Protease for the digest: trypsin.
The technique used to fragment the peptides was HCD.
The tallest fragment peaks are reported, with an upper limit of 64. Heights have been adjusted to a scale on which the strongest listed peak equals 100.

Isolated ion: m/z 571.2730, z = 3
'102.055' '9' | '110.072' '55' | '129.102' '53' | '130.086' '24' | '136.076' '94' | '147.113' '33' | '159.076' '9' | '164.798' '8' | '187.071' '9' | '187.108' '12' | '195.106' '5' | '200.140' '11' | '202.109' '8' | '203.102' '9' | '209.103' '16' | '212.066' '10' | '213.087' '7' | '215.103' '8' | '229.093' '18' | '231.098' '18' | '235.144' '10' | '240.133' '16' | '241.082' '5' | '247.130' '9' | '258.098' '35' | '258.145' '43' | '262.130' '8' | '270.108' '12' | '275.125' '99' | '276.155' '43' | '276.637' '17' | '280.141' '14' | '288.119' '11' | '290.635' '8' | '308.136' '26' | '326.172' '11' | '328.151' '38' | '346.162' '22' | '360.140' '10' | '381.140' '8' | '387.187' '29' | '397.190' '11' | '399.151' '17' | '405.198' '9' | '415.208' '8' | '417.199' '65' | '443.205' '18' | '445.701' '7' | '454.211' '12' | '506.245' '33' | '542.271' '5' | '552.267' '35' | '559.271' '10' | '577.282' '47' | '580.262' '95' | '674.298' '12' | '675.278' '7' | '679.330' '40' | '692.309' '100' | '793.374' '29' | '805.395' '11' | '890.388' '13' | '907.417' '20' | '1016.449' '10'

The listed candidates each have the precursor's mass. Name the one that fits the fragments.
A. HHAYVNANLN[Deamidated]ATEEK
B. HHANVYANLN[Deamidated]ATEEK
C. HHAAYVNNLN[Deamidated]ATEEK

HHAAYVNNLN[Deamidated]ATEEK, choice C. Match counts for b and y ions: 14 for A, 16 for B and 19 for C.

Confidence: very strong, 99%
Peak labels: 147.113 is y1, 276.155 is y2, 405.198 is y3, 203.102 is y3(2+), 506.245 is y4, 577.282 is y5, 692.309 is y6, 805.395 is y7, 275.125 is b2, 346.162 is b3, 417.199 is b4, 209.103 is b4(2+), 580.262 is b5, 290.635 is b5(2+), 679.330 is b6, 793.374 is b7, 397.190 is b7(2+), 907.417 is b8, 454.211 is b8(2+), 129.102 is y1-H2O, 130.086 is y1-NH3, 258.145 is y2-H2O, 387.187 is y3-H2O, 559.271 is y5-H2O, 280.141 is y5-H2O(2+), 674.298 is y6-H2O, 675.278 is y6-NH3, 1016.449 is y9-NH3, 328.151 is b3-H2O, 890.388 is b8-NH3, 445.701 is b8-NH3(2+), 247.130 is a2, 552.267 is a5, 159.076 is internal N[Deamidated]A-CO, 187.071 is internal N[Deamidated]A, 213.087 is internal TE-H2O, 229.093 is internal NN, 231.098 is internal TE, 270.108 is internal N[Deamidated]AT-H2O, 288.119 is internal N[Deamidated]AT, 360.140 is internal TEE, 443.205 is internal HAAY, 102.055 is E immonium, 110.072 is H immonium, 136.076 is Y immonium